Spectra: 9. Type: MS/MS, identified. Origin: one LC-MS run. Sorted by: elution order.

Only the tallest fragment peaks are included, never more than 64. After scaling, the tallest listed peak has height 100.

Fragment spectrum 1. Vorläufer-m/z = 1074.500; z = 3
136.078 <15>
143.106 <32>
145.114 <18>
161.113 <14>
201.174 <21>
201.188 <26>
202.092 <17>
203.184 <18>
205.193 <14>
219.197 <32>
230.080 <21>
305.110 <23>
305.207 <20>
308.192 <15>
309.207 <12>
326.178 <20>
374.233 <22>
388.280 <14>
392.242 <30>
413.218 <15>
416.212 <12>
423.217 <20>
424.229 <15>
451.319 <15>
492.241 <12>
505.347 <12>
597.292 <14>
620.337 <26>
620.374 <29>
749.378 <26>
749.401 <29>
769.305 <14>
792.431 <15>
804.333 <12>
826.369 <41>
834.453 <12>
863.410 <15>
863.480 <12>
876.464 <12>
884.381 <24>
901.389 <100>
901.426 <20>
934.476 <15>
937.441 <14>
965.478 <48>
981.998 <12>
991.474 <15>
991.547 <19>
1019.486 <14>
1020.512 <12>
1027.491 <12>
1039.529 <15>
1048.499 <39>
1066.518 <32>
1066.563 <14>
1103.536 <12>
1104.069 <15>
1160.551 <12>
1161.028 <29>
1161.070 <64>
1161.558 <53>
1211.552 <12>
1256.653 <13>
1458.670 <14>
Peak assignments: 136.078 (Imm-Y), 305.110 (y3), 308.192 (internal PPI), 392.242 (b1), 505.347 (b2), 597.292 (internal PPIDSS), 620.374 (b3), 749.401 (b4), 804.333 (y8), 884.381 (y9-NH3), 901.389 (y9), 937.441 (y16-H2O 2+), 965.478 (b6), 1048.499 (b7-H2O), 1066.518 (b7), 1103.536 (b15 2+), 1161.070 (b16 2+), 1161.558 (b16 2+ isotope), 1211.552 (b8-H2O), 1458.670 (b11)
Putative peptide: [iTRAQ8plex]-SIDESETYTGAAK[iTRAQ8plex]DEDPPIDSSNDG - fairly high, 90%

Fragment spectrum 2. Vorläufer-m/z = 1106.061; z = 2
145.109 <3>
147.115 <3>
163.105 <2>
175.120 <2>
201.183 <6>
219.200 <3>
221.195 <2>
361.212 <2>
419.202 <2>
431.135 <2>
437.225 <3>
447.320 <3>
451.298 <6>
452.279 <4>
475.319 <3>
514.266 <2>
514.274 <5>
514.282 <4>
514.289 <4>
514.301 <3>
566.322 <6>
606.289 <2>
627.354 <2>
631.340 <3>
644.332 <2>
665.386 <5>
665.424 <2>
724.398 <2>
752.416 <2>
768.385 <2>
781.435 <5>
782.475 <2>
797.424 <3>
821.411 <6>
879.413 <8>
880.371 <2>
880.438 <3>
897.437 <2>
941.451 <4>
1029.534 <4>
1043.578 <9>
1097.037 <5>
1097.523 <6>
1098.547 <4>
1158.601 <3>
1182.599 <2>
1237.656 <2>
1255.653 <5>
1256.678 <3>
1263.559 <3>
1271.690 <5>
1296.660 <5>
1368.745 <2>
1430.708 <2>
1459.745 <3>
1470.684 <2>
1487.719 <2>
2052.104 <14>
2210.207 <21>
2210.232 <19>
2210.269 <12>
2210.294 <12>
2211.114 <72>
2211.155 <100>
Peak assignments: 175.120 (y1), 452.279 (b1), 514.274 (y5), 566.322 (b2), 627.354 (y6), 665.386 (b3), 724.398 (y7), 752.416 (b4), 781.435 (y8), 880.438 (y16 2+), 941.451 (y9), 1029.534 (b6), 1097.037 (precursor-H2O 2+), 1097.523 (precursor-NH3 2+), 1182.599 (y11), 1296.660 (y12), 1430.708 (b9), 1459.745 (y13), 1470.684 (b10-NH3), 1487.719 (b10), 2211.114 (precursor)
Putative peptide: [iTRAQ8plex]-FNVSYNQLC[Carbamidomethyl]GPIPQGGR - high, 99%

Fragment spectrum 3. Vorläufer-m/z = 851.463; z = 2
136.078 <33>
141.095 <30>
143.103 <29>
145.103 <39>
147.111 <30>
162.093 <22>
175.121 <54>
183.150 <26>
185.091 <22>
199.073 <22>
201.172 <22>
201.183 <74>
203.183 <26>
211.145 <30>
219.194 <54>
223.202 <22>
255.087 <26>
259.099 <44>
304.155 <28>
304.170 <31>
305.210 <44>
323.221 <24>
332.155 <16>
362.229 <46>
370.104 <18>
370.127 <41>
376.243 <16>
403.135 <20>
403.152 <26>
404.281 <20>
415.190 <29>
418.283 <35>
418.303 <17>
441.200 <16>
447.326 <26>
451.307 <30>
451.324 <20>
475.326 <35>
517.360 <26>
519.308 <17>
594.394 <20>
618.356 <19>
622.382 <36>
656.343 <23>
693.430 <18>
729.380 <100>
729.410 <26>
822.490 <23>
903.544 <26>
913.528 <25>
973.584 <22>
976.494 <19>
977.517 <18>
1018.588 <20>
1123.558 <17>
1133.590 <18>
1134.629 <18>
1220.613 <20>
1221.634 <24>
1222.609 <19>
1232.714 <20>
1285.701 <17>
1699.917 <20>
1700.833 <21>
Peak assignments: 175.121 (y1), 304.155 (y2), 305.210 (tag ion), 415.190 (y3-NH3), 418.303 (b1), 517.360 (b2), 729.380 (y6), 973.584 (b6)
Putative peptide: [iTRAQ8plex]-LVLVEDPLSQER - fairly high, 90%

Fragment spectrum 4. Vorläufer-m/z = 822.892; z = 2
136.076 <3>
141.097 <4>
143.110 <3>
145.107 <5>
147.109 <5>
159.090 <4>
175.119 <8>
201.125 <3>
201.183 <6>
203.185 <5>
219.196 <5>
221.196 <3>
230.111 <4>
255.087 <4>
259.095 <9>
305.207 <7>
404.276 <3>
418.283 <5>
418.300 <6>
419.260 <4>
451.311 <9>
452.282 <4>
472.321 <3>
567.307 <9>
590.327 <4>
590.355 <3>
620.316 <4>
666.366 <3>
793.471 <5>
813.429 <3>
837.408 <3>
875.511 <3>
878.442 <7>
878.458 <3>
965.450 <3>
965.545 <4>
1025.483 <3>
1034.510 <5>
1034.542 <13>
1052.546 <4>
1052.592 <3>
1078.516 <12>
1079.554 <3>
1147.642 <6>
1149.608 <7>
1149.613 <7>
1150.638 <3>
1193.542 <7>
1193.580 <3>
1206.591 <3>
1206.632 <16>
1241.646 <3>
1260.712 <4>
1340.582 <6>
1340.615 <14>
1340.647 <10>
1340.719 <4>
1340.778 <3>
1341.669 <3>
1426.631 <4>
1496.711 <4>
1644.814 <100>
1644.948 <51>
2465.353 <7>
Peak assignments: 175.119 (y1), 305.207 (tag ion), 452.282 (b1), 567.307 (b2), 620.316 (y5), 878.458 (b5-H2O), 965.450 (y8), 1078.516 (y9), 1193.542 (y10), 1644.814 (precursor)
Putative peptide: [iTRAQ8plex]-FDLESELSNMR - fairly high, 90%

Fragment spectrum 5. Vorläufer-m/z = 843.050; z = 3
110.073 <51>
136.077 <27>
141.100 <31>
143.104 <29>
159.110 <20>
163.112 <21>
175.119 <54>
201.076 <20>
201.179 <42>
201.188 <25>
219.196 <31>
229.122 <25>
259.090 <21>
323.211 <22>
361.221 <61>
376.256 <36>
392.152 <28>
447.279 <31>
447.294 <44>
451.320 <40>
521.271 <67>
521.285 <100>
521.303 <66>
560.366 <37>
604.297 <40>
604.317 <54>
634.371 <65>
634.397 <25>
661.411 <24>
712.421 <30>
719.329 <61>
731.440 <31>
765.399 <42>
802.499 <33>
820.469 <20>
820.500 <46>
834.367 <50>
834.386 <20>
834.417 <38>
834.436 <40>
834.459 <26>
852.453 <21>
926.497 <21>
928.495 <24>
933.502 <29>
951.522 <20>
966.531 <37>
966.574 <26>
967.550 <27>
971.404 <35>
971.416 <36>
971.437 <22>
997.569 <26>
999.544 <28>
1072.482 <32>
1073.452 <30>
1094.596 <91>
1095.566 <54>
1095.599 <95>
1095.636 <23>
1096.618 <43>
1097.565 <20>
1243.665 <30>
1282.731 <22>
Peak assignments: 110.073 (Imm-H), 175.119 (y1), 361.221 (y3), 521.285 (b2), 604.297 (y5), 634.371 (b3), 719.329 (y6), 765.399 (b4), 834.367 (y7), 834.436 (b5-H2O), 852.453 (b5), 933.502 (b6-H2O), 951.522 (b6), 971.416 (y8), 1072.482 (y9)
Putative peptide: [iTRAQ8plex]-TDIMSVFEDLTHDDQDSVR - high, 99%

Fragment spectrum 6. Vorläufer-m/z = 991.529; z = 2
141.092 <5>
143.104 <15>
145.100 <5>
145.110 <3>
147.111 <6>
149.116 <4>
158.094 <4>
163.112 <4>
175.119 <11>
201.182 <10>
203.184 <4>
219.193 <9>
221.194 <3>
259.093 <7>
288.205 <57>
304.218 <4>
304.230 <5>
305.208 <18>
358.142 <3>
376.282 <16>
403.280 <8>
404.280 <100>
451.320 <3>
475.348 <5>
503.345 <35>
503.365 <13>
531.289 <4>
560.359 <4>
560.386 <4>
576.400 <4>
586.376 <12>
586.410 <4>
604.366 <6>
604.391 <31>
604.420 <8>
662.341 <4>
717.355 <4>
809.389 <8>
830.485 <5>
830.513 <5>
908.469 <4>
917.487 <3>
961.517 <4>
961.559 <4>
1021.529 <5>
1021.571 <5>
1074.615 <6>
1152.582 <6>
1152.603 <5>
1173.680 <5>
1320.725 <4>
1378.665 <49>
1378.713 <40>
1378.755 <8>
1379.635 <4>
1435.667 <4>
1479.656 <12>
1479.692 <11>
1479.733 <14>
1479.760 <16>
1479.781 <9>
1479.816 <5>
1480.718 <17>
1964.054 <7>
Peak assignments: 158.094 (y1-NH3), 175.119 (y1), 288.205 (y2), 305.208 (tag ion), 358.142 (internal PEM), 376.282 (a1), 404.280 (b1), 475.348 (a2), 503.345 (b2), 531.289 (y4), 576.400 (a3), 586.376 (b3-H2O), 604.391 (b3), 662.341 (y5), 717.355 (internal PEMLVF), 809.389 (y6), 830.485 (b5), 908.469 (y7), 961.517 (b6), 1021.529 (y8), 1074.615 (b7), 1152.582 (y9), 1173.680 (b8), 1320.725 (b9), 1378.665 (y11), 1479.733 (y12)
Putative peptide: [iTRAQ8plex]-VVTPEMLVFMQDLR - high, 99%

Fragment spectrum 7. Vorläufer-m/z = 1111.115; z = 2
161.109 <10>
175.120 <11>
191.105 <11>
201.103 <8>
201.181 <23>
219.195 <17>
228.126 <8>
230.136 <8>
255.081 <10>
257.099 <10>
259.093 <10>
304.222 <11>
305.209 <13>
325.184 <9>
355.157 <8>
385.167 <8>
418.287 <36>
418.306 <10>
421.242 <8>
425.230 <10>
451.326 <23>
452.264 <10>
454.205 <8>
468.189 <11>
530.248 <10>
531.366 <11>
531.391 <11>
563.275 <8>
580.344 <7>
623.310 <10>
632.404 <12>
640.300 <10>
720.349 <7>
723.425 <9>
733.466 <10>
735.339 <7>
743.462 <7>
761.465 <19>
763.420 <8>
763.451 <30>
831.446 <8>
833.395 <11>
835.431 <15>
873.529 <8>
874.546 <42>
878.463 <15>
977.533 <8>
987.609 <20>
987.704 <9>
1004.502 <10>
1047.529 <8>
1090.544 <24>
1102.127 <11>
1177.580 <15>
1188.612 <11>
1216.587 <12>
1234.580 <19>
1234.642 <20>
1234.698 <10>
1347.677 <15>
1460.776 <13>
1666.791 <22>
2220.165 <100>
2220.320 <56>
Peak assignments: 175.120 (y1), 305.209 (tag ion), 418.306 (b1), 531.391 (b2), 632.404 (b3), 733.466 (a4), 743.462 (b4-H2O), 761.465 (b4), 763.451 (y7), 874.546 (b5), 878.463 (y8), 987.609 (b6), 1090.544 (y10), 1102.127 (precursor-H2O 2+), 1177.580 (y11), 1216.587 (y12-H2O), 1234.580 (y12), 1347.677 (y13), 1460.776 (y14)
Putative peptide: [iTRAQ8plex]-LITELIGSPDDASLGFLR - high, 99%

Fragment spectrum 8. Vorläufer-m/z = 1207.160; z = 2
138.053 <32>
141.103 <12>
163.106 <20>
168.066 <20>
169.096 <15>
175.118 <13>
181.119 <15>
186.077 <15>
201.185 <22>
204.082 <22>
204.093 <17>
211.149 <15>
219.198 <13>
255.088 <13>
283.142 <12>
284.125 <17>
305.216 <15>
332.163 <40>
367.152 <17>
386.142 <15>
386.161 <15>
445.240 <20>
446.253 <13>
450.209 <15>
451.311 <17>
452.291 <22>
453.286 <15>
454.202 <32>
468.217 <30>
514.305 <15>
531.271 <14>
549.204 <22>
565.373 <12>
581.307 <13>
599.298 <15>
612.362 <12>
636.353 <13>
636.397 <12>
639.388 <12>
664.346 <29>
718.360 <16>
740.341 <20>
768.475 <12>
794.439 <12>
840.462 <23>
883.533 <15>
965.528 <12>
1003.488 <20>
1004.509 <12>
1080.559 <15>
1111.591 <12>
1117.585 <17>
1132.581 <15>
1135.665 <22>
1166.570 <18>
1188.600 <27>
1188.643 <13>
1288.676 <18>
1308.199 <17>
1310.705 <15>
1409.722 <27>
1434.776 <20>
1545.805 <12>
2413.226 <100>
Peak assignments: 305.216 (tag ion), 451.311 (y1), 452.291 (b1), 565.373 (b2), 639.388 (y3), 965.528 (b6), 1080.559 (b7), 1310.705 (b9)
Putative peptide: [iTRAQ8plex]-FITGELDMVYTSLGMK[iTRAQ8plex] - fairly high, 90%

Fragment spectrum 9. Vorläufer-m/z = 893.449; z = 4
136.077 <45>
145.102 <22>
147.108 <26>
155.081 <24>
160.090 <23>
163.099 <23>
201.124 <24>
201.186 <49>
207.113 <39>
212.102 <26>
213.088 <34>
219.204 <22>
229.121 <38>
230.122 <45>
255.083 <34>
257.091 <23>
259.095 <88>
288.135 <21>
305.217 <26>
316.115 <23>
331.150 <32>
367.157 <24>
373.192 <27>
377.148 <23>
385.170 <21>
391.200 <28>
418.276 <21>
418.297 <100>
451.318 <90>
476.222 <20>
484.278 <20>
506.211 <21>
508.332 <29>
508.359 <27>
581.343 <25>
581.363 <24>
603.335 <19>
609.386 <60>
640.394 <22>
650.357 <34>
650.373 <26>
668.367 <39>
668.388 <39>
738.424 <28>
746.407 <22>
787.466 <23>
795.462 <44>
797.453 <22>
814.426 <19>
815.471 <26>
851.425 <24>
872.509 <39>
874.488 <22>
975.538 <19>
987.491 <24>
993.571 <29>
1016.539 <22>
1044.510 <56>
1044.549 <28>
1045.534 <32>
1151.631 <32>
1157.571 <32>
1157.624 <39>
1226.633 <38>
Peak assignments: 136.077 (Imm-Y), 305.217 (tag ion), 377.148 (internal FGDG), 385.170 (internal TPGE), 418.297 (b1), 451.318 (y1), 508.332 (y2), 581.363 (b2), 603.335 (y9-NH3 2+), 609.386 (y3), 640.394 (a3), 650.373 (b3-H2O), 668.388 (b3), 738.424 (y4), 787.466 (a4), 795.462 (y5), 797.453 (b4-H2O), 815.471 (b4), 872.509 (b5), 874.488 (y6-H2O), 975.538 (y7-H2O), 993.571 (y7), 1226.633 (b9-NH3)
Putative peptide: [iTRAQ8plex]-LYSFGNGLSFGDGFVEVLAATQTPGETGK[iTRAQ8plex] - fairly high, 90%

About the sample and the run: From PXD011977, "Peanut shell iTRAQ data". The sample derives from Arachis hypogaea. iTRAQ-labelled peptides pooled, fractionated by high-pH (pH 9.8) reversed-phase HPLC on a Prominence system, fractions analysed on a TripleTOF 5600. Digestion was done with trypsin. Measured on TripleTOF 5600.